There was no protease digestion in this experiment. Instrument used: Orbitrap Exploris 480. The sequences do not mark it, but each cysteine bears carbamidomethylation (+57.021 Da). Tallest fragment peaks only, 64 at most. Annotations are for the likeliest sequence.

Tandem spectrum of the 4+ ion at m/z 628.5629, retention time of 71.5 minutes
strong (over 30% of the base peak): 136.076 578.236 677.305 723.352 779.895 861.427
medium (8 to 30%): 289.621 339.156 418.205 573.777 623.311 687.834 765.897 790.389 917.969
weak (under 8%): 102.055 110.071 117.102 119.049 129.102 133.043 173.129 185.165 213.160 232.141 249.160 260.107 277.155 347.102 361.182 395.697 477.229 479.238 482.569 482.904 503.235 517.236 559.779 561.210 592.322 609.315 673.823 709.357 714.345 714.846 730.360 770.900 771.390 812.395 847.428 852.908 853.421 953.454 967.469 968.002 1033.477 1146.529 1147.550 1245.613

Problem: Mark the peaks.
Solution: 232.141 -> y2 +RG, 361.182 -> y3 +E, 418.205 -> y4 +G, 578.236 -> y5 +C, 289.621 -> y5²⁺, 677.305 -> y6 +V, 339.156 -> y6²⁺, 790.389 -> y7 +L, 395.697 -> y7²⁺, 953.454 -> y8 +Y, 477.229 -> y8²⁺, 479.238 -> b4, 592.322 -> b5 +L, 517.236 -> b9²⁺, 573.777 -> b10²⁺ +L, 1245.613 -> b11 +V, 623.311 -> b11²⁺, 687.834 -> b12²⁺ +E, 723.352 -> b13²⁺ +A, 482.569 -> b13³⁺, 779.895 -> b14²⁺ +L, 861.427 -> b15²⁺ +Y, 917.969 -> b16²⁺ +L, 561.210 -> y5-NH3, 714.345 -> b13-H2O²⁺, 714.846 -> b13-NH3²⁺, 852.908 -> b15-NH3²⁺, 185.165 -> internal-LV-CO, 213.160 -> internal-LV, 249.160 -> internal-LY-CO, 260.107 -> internal-VC, 277.155 -> internal-LY, 347.102 -> internal-CGE, 102.055 -> E immonium, 110.071 -> H immonium, 133.043 -> C(cam) immonium, 136.076 -> Y immonium, 482.904 -> b13³⁺ isotope

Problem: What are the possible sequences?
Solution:
1. VNQHLCGSHLVEALYLVCGERG (high)

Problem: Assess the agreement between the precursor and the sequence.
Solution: The calculated m/z is 628.5612, so the error is +2.6 ppm.